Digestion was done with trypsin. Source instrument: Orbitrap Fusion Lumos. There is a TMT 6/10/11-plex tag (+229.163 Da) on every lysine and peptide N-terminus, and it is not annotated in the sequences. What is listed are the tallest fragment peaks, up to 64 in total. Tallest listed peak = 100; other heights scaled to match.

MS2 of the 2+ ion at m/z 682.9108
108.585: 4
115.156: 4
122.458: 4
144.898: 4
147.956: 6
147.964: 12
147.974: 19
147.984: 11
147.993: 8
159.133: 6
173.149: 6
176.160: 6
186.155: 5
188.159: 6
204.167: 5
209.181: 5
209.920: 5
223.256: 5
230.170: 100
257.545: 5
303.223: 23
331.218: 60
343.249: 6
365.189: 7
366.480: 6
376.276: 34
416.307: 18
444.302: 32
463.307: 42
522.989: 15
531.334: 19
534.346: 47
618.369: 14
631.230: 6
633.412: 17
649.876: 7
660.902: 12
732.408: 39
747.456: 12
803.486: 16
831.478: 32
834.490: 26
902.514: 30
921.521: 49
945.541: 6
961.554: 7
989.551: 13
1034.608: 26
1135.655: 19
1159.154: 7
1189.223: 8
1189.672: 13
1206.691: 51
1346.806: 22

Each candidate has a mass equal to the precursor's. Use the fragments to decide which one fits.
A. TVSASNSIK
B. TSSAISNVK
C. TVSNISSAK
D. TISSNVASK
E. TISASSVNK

Final answer: D, TISSNVASK.

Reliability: 0.99
Peak assignments: 230.170: tag ion, 303.223: a(1), 331.218: b(1), 376.276: y(1), 416.307: a(2), 444.302: b(2), 463.307: y(2), 531.334: b(3), 534.346: y(3), 618.369: b(4), 633.412: y(4), 732.408: b(5), 747.456: y(5), 803.486: a(6), 831.478: b(6), 834.490: y(6), 902.514: b(7), 921.521: y(7), 961.554: a(8), 989.551: b(8), 1034.608: y(8)